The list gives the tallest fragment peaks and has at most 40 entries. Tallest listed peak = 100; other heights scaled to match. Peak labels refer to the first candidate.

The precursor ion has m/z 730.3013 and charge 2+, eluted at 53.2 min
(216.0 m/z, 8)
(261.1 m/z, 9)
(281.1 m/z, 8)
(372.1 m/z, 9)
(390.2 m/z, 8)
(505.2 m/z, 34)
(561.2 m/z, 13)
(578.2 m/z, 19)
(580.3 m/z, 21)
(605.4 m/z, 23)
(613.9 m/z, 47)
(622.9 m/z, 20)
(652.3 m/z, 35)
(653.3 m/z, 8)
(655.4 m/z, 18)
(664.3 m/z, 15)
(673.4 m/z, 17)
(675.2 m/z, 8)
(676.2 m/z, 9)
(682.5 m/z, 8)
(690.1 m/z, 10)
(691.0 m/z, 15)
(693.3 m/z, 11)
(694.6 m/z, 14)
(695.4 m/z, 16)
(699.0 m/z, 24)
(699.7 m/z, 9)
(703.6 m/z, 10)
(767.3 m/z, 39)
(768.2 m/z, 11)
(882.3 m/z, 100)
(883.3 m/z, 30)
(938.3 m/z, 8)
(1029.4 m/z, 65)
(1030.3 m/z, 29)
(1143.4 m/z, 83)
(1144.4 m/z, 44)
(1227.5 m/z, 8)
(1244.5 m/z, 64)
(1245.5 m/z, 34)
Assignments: {"b2": 216.0, "y2": 261.1, "y3-H2O": 372.1, "y3": 390.2, "y4": 505.2, "b5-NH3": 561.2, "b5": 578.2, "y10-H2O(2+)": 613.9, "y10(2+)": 622.9, "y5": 652.3, "y5 13C": 653.3, "y11-H2O(2+)": 664.3, "y11(2+)": 673.4, "b6-H2O": 675.2, "b6-NH3": 676.2, "b6": 693.3, "y6": 767.3, "y6 13C": 768.2, "y7": 882.3, "y7 13C": 883.3, "b8-NH3": 938.3, "y8": 1029.4, "y8 13C": 1030.3, "y9": 1143.4, "y9 13C": 1144.4, "y10-NH3": 1227.5, "y10": 1244.5, "y10 13C": 1245.5}
Sequences that fit: {"NTTNFDDFDENK": 0.99}
Mods: none; Formula: C61H86N16O26; Theoretical neutral mass: 1458.5899 Da; Mass error: -1.3 ppm; Share of listed intensity explained: 82%; Bond coverage: 10 of 11; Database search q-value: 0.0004; Order not fixed by the main ion series: N11-K12

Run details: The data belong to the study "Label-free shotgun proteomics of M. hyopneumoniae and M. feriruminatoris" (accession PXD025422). Species in the dataset: Mesomycoplasma hyopneumoniae 232 and Mycoplasma feriruminatoris. Recorded for this sample: strain: 232; material: cells; medium: Hayflick medium without glucose with 0.5% sodium pyruvate; time: 48 h growth. Digest: trypsin. Fragment spectra were generated by CID and measured on LTQ Orbitrap Velos. Fragment m/z values are accurate only to about 0.5.